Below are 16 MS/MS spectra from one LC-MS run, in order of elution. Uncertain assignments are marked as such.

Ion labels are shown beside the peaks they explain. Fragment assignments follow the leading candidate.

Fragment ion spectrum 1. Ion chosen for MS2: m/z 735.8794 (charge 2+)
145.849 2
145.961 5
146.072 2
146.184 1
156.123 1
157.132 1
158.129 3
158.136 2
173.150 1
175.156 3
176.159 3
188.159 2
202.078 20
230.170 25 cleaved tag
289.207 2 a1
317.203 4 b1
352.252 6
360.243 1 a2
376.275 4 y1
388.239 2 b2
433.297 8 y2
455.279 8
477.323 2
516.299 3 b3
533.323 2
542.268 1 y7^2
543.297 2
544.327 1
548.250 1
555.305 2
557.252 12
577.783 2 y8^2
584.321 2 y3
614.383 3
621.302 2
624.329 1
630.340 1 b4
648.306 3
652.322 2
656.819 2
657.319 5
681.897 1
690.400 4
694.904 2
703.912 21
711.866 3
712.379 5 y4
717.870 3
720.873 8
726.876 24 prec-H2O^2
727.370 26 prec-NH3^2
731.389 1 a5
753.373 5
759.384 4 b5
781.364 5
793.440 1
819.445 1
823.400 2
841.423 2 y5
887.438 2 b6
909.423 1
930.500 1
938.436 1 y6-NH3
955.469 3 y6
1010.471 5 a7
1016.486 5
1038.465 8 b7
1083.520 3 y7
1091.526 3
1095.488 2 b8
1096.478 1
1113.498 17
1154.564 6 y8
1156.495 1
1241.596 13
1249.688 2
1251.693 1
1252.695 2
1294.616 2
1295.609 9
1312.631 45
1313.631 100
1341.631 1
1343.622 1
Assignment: (tmt)-SAQNEQEGK(tmt) with a sodium ion in place of a proton (+21.982 Da) (unlocalised) - very likely, 90%

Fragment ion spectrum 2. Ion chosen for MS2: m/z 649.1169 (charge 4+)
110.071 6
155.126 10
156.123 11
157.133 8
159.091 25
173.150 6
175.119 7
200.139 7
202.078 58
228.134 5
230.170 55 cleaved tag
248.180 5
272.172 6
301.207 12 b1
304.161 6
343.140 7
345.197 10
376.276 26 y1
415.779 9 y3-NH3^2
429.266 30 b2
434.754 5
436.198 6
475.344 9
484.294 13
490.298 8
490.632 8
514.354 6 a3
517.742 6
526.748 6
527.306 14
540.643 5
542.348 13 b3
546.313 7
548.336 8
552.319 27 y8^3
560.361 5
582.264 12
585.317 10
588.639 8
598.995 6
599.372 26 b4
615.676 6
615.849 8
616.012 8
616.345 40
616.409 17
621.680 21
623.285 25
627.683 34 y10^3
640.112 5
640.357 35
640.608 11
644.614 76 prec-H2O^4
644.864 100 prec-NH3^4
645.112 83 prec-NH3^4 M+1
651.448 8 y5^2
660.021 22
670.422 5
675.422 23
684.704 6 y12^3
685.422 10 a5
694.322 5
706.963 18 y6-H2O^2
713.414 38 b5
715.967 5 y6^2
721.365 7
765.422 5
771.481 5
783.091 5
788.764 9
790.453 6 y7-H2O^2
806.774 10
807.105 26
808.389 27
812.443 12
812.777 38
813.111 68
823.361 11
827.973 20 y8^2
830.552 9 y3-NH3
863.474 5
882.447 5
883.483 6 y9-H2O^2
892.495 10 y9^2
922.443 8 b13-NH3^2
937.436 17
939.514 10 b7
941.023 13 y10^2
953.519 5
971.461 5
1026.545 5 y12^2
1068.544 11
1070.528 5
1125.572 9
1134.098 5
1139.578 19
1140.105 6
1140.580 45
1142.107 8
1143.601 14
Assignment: (tmt)-AQIGNPEGEEK(tmt)PNK(tmt)K(tmt) with a calcium ion in place of two protons (+37.947 Da); the site is not settled - very likely, 90%

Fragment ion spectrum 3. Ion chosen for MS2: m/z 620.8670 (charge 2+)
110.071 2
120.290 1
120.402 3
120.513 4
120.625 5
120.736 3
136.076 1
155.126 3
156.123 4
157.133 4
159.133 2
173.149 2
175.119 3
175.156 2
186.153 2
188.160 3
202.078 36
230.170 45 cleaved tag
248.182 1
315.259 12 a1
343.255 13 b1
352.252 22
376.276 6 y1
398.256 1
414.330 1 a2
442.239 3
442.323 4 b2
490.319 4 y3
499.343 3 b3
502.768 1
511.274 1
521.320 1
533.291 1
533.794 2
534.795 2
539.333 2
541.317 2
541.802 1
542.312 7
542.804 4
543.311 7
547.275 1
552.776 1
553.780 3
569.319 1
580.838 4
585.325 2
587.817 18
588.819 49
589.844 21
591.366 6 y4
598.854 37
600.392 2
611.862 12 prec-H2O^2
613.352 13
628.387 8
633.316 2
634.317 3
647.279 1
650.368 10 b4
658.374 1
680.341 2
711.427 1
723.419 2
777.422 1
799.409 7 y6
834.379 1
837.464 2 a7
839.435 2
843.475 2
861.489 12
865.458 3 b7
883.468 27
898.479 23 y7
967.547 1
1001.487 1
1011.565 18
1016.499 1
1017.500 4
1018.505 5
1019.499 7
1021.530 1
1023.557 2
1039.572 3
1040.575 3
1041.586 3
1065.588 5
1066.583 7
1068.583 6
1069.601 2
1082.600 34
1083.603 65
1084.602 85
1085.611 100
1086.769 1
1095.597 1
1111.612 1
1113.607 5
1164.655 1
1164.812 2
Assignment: (tmt)-IVGETGGK(tmt) + a sodium ion in place of a proton (+21.982 Da) (site open) - toss-up, 40%

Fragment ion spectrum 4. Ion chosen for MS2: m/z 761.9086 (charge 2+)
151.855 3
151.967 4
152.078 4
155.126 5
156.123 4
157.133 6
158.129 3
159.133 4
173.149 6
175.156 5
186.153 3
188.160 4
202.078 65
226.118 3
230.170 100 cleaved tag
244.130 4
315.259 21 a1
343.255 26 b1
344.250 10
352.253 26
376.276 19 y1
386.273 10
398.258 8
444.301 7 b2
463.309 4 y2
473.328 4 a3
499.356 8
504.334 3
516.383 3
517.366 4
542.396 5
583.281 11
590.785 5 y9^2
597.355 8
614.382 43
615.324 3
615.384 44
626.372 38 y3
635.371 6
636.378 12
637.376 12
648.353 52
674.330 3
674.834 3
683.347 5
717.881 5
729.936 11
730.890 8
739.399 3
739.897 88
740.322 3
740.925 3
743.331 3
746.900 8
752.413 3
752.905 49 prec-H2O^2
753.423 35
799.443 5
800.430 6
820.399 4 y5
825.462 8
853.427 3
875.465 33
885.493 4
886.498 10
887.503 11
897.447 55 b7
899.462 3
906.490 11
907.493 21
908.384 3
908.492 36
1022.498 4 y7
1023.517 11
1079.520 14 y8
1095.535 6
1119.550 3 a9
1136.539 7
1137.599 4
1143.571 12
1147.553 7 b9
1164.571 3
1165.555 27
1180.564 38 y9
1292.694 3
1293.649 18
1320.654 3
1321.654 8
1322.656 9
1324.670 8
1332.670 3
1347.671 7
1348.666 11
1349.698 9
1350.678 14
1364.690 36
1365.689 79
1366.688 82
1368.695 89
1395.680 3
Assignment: (tmt)-ITGTTGDYSK(tmt) and a sodium ion in place of a proton (+21.982 Da), position not fixed by the fragments - very likely, 90%

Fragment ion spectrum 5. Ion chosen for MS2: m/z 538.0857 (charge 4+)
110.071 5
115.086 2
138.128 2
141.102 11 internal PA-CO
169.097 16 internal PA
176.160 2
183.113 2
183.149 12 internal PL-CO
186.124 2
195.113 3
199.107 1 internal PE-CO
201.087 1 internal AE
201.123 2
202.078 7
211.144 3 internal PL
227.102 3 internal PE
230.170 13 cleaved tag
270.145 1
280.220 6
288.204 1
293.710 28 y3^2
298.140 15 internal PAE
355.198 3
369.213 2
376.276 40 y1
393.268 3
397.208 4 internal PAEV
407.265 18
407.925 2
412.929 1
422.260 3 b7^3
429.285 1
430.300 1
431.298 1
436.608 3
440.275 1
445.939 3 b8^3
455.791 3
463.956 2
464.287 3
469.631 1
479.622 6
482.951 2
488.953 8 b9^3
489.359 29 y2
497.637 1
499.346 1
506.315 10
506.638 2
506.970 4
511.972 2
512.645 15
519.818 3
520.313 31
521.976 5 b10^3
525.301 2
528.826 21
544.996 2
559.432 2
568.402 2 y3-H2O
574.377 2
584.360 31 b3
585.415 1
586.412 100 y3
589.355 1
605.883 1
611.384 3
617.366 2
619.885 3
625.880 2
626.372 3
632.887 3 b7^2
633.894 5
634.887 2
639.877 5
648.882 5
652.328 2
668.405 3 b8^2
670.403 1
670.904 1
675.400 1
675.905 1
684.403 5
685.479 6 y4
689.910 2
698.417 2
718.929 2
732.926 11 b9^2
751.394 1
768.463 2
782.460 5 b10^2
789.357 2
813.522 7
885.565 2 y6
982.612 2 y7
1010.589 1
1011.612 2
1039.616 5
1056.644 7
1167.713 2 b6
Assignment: K(tmt)PEPEK(tmt)PAEVPLK(tmt) - likely, 65%; alternatively (tmt)-KPEPEK(tmt)PAEVPLK(tmt) - long shot, 30%
Same sequence; the site is what is uncertain.

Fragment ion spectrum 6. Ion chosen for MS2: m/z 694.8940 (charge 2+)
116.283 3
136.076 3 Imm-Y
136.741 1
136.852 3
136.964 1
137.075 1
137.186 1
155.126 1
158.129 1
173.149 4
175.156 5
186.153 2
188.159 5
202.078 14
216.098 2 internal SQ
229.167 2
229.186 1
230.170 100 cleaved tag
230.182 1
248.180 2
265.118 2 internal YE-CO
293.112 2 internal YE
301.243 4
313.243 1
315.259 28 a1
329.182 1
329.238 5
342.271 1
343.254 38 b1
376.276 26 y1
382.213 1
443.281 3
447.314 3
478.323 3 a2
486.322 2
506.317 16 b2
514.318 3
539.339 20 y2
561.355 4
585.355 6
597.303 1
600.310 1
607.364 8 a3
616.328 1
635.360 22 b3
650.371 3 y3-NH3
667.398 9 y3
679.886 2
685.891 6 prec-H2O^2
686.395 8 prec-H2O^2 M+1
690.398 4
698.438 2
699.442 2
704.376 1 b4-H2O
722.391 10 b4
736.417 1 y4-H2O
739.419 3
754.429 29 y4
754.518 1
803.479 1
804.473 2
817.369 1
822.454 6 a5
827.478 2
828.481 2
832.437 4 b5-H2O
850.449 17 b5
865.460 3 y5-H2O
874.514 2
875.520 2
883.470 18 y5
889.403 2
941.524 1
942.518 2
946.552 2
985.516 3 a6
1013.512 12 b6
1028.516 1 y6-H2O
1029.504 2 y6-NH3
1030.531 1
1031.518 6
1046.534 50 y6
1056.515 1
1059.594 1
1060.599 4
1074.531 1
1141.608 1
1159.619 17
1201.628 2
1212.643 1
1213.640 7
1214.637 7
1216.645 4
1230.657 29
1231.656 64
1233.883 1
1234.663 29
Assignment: (tmt)-IYESQYK(tmt) - near certain, 99%
Mods: a TMT 6/10/11-plex tag on the N-terminus and a TMT 6/10/11-plex tag on K7 | Calculated monoisotopic mass: 1387.7753 Da | Matched intensity: 60% | Specificity: one end was not made by the enzyme | Residues the ladder does not order: none

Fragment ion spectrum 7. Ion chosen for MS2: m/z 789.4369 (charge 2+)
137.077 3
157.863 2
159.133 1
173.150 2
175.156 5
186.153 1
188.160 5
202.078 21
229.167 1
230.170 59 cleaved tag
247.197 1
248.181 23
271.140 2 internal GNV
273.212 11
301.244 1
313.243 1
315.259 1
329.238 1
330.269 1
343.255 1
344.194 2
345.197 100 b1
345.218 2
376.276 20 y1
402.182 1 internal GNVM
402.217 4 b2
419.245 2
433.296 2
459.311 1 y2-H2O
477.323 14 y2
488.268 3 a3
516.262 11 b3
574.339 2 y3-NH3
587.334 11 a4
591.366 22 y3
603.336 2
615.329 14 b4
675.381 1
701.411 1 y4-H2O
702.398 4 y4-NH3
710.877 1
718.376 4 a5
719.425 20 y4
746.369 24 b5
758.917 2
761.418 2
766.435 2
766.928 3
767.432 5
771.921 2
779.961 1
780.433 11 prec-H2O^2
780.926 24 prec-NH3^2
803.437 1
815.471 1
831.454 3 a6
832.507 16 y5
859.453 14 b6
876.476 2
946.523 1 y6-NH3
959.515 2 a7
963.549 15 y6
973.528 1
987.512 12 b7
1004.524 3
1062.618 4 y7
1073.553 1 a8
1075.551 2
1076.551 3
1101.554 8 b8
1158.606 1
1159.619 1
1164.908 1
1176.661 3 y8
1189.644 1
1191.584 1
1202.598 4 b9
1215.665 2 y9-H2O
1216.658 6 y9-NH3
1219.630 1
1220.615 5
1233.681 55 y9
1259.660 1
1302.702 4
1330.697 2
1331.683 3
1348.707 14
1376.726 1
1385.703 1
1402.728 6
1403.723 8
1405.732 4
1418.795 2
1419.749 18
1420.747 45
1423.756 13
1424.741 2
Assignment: (tmt)-N(deam)GNVMLQNTK(tmt) - near certain, 99%
Mods: a TMT 6/10/11-plex tag on the N-terminus, deamidation on N1 and a TMT 6/10/11-plex tag on K10 | Calculated monoisotopic mass: 1576.8649 Da | Matched intensity: 66% | Residues the ladder does not order: none

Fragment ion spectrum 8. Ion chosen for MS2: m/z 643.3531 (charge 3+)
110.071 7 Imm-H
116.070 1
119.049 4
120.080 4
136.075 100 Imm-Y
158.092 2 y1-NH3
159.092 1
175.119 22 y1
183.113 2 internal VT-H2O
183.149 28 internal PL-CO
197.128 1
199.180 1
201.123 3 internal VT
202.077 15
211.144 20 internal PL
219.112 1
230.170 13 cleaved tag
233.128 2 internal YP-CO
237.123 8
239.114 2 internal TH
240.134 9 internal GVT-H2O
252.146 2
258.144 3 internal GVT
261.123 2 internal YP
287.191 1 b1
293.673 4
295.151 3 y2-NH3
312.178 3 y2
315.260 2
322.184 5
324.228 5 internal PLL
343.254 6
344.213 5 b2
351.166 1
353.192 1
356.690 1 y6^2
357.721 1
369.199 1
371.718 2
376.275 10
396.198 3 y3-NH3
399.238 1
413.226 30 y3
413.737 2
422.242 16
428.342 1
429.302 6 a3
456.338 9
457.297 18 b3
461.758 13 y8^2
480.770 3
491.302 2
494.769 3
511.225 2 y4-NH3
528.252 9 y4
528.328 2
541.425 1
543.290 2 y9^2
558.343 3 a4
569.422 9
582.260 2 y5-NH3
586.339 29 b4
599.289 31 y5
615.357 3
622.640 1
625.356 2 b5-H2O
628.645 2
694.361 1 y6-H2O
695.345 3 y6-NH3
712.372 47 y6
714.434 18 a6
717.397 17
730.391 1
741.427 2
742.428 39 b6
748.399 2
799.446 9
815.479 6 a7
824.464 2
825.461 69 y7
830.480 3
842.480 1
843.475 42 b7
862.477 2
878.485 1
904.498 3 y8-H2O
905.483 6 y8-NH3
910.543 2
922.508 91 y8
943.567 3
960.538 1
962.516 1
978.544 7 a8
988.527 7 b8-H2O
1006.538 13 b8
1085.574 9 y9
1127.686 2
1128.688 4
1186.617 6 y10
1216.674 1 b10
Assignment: (tmt)-GGIEGVTYPLLADTHR - near certain, 99%
Mods: a TMT 6/10/11-plex tag on the N-terminus | Calculated monoisotopic mass: 1927.0366 Da | Matched intensity: 80% | Specificity: one end was not made by the enzyme | Residues the ladder does not order: G5-V6

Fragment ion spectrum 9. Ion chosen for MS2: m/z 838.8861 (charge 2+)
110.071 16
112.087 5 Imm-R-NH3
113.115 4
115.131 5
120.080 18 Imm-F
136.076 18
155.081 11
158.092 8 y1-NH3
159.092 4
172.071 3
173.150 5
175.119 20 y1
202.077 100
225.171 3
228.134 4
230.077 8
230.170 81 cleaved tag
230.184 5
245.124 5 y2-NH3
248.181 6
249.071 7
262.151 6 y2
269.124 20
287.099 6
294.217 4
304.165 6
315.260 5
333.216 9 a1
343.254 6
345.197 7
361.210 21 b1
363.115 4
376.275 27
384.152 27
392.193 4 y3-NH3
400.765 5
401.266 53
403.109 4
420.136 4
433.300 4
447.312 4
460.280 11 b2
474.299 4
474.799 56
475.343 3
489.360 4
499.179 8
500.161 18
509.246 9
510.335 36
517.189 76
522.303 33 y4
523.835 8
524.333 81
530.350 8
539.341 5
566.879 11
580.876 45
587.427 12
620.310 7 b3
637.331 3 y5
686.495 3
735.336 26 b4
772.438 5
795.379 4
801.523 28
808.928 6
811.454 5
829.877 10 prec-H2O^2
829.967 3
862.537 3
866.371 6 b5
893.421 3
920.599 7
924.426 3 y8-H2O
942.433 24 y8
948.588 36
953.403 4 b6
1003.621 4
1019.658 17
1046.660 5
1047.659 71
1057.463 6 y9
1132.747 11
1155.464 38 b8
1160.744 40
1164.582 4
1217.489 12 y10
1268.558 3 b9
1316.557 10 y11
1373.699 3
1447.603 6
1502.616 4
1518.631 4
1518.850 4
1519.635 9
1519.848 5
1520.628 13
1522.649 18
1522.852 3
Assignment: (tmt)-MVC(cam)DMSSDIFSR - near certain, 99%
Mods: a TMT 6/10/11-plex tag on the N-terminus and carbamidomethylation on C3 | Calculated monoisotopic mass: 1675.7571 Da | Matched intensity: 25% | Specificity: one end was not made by the enzyme | Residues the ladder does not order: none

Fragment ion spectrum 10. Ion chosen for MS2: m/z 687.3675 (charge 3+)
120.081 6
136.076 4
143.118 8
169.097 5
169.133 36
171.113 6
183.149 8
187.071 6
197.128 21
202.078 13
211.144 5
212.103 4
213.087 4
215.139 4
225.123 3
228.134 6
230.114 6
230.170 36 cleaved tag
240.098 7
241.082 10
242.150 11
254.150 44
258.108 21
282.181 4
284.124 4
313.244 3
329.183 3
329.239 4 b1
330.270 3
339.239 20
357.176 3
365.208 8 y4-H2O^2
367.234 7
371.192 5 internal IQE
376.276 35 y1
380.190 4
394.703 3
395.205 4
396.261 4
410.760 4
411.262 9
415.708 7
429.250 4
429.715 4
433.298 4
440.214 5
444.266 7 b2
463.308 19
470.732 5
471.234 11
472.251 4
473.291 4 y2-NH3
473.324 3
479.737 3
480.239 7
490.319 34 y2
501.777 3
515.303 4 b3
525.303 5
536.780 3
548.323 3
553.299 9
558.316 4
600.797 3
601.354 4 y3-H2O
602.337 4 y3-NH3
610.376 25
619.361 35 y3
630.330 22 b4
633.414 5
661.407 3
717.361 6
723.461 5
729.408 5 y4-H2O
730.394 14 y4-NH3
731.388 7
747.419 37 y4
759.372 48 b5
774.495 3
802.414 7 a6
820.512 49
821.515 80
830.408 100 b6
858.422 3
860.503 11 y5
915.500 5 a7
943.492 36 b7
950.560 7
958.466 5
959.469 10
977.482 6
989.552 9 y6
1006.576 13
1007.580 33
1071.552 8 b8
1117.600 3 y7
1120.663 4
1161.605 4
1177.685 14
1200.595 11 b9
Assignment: (tmt)-VDAN(deam)EAIQEIQENK(tmt) - near certain, 99%
Mods: a TMT 6/10/11-plex tag on the N-terminus, deamidation on N4 and a TMT 6/10/11-plex tag on K14 | Calculated monoisotopic mass: 2059.0839 Da | Matched intensity: 41% | Residues the ladder does not order: none

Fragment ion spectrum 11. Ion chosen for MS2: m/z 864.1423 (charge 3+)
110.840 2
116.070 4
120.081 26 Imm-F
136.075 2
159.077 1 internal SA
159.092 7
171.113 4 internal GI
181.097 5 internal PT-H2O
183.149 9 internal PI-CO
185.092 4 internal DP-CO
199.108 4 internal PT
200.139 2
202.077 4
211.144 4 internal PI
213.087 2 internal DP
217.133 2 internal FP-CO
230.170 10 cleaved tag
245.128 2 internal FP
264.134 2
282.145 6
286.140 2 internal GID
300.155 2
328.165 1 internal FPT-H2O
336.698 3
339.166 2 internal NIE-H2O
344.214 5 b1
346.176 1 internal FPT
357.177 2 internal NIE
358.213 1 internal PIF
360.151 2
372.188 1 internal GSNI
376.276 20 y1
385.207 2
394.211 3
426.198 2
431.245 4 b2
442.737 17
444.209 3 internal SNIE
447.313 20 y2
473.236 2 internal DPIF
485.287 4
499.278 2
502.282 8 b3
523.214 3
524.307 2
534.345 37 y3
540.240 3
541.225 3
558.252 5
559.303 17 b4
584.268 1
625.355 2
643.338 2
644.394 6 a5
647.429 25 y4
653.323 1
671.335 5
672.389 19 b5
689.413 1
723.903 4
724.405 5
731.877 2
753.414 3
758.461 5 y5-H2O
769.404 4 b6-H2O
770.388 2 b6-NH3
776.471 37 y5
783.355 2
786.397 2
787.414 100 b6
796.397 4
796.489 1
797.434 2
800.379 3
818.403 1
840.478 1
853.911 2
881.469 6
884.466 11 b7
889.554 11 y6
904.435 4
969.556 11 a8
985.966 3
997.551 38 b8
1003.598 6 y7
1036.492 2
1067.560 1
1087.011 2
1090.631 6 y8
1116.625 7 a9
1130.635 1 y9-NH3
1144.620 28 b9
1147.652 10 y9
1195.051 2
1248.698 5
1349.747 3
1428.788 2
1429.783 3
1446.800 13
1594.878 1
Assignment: (tmt)-NSAGIDPIFPTVGSNIELSAK(tmt) picked at isotope +2 - very likely, 90%
Mods: a TMT 6/10/11-plex tag on the N-terminus and a TMT 6/10/11-plex tag on K21 | Calculated monoisotopic mass: 2587.4263 Da | Matched intensity: 75% | Residues the ladder does not order: P10-V12

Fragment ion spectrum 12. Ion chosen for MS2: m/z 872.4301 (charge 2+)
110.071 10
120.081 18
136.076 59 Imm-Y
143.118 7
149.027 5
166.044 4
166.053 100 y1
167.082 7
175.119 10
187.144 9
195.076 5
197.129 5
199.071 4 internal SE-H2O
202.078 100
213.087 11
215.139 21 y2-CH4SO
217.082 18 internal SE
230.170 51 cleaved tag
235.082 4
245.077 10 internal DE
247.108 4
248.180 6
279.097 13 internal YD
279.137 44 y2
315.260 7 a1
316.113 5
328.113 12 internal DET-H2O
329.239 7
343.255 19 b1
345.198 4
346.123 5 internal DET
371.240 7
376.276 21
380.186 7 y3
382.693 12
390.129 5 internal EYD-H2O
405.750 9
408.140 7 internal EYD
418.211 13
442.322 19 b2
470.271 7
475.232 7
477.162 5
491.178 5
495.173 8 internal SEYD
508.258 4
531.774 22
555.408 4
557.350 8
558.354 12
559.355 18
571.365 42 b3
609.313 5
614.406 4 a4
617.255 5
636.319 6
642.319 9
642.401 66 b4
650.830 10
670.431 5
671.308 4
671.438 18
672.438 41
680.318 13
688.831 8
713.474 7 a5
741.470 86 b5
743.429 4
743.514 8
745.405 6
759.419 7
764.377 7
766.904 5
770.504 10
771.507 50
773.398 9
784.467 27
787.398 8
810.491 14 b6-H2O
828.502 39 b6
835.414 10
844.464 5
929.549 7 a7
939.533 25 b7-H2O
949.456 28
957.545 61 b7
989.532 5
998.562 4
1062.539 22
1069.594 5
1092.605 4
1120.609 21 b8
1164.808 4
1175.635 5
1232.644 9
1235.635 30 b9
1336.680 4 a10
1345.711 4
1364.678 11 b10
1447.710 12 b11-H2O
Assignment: (tmt)-LVEAVSEYDETLM(ox) - near certain, 99%
Mods: a TMT 6/10/11-plex tag on the N-terminus and oxidation on M13 | Calculated monoisotopic mass: 1742.8487 Da | Matched intensity: 53% | Specificity: one end was not made by the enzyme | Residues the ladder does not order: none

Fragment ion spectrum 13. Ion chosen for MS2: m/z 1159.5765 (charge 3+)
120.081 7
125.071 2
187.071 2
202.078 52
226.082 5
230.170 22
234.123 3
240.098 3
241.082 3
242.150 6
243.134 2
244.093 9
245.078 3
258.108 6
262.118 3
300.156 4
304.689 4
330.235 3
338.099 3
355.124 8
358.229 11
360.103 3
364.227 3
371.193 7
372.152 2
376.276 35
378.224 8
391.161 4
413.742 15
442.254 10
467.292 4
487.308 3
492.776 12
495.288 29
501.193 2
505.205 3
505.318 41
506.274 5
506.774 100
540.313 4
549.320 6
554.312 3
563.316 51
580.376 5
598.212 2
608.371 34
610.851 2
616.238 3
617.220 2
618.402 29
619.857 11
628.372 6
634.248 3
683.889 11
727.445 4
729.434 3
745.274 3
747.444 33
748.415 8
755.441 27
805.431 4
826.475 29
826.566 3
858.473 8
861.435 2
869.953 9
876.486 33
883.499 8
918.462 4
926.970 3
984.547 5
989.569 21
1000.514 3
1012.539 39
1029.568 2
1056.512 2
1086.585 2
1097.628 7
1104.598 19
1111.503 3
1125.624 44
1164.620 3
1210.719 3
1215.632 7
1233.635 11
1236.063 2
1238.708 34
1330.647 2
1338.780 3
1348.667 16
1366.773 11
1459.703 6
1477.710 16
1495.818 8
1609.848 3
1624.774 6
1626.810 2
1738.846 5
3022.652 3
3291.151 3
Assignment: unknown

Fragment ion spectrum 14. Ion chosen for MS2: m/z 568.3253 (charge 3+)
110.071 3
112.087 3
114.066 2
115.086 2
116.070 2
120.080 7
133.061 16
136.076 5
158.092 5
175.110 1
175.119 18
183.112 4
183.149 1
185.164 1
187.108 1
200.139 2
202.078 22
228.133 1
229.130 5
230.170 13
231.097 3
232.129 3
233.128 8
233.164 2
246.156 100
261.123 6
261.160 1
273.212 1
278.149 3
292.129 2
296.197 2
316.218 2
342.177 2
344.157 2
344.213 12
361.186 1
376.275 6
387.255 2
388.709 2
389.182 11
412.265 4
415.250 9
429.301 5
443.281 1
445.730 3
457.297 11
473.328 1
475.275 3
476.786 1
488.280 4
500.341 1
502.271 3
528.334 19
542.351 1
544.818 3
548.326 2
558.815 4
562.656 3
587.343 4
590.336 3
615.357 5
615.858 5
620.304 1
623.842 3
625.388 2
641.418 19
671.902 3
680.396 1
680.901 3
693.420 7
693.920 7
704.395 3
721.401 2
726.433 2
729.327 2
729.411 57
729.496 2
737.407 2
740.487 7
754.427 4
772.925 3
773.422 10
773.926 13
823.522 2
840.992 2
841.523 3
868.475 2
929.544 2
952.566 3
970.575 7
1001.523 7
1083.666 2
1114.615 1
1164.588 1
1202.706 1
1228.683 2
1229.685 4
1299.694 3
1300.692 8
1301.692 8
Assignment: no reliable match

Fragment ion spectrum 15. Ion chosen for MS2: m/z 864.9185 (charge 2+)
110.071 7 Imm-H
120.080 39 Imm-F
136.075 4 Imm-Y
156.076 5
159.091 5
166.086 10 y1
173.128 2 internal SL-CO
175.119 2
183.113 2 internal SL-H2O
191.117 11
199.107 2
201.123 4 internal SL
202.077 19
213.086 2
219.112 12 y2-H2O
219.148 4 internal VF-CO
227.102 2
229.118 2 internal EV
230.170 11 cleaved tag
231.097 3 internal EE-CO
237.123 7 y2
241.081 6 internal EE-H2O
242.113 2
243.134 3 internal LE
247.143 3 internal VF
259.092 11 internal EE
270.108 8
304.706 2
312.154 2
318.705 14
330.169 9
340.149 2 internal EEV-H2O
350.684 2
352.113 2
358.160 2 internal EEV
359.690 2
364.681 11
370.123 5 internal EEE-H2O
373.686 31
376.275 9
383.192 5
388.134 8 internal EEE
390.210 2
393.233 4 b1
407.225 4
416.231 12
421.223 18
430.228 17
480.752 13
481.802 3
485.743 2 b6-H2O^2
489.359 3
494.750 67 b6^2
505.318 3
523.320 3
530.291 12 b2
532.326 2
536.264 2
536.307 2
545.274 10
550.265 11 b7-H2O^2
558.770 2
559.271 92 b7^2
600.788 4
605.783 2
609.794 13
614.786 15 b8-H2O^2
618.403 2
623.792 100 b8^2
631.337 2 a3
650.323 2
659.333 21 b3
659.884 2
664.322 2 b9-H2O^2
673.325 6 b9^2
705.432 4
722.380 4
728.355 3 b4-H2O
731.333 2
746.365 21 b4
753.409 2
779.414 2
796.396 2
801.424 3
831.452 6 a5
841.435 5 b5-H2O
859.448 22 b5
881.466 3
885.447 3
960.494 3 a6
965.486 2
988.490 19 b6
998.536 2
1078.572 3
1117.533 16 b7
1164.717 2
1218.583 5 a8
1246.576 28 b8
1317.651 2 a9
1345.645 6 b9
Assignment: (tmt)-YHESLEEEVFAF - near certain, 99%
Mods: a TMT 6/10/11-plex tag on the N-terminus | Calculated monoisotopic mass: 1727.8246 Da | Matched intensity: 67% | Specificity: one end was not made by the enzyme | Residues the ladder does not order: none

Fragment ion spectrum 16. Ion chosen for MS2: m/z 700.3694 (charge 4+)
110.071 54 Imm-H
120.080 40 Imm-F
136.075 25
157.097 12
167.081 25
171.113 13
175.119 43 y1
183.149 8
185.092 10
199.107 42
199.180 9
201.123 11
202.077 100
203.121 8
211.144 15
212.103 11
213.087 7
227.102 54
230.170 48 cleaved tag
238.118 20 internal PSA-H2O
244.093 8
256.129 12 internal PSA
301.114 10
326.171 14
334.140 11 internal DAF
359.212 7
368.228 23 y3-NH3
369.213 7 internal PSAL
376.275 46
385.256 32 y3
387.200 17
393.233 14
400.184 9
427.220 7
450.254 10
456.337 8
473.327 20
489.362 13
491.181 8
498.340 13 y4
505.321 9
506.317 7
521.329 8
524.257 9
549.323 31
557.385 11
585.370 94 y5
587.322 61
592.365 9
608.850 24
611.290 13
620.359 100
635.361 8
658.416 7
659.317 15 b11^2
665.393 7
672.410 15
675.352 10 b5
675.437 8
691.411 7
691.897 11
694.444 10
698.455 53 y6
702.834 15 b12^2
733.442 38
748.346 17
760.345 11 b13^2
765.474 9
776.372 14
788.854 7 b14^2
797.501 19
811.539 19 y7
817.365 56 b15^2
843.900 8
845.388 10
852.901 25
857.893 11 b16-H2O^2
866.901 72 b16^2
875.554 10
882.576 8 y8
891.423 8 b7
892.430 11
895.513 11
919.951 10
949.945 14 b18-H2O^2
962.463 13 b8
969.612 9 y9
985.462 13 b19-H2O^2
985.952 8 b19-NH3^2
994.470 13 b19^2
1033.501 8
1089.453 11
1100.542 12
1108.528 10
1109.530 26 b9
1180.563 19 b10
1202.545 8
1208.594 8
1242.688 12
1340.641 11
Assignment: (tmt)-ATGTDTDAFAHSN(deam)GGVPSALISLPLR - near certain, 98%
Mods: a TMT 6/10/11-plex tag on the N-terminus and deamidation on N13 | Calculated monoisotopic mass: 2797.4449 Da | Matched intensity: 41% | Residues the ladder does not order: A1-D5, T6-D7, P24-L25

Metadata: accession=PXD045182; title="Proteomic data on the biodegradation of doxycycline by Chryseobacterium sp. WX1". In terms of species, the sample is from Chryseobacterium sp. P567. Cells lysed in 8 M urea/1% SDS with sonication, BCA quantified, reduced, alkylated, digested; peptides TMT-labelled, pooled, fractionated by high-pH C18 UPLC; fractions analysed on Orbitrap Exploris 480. Conditions of this sample: strain: WX1; material: cells; time: 24 h; medium: doxycycline degradation medium. The proteins were cleaved with trypsin. The peptide ions were fragmented by HCD; the mass spectrometer was Orbitrap Exploris 480.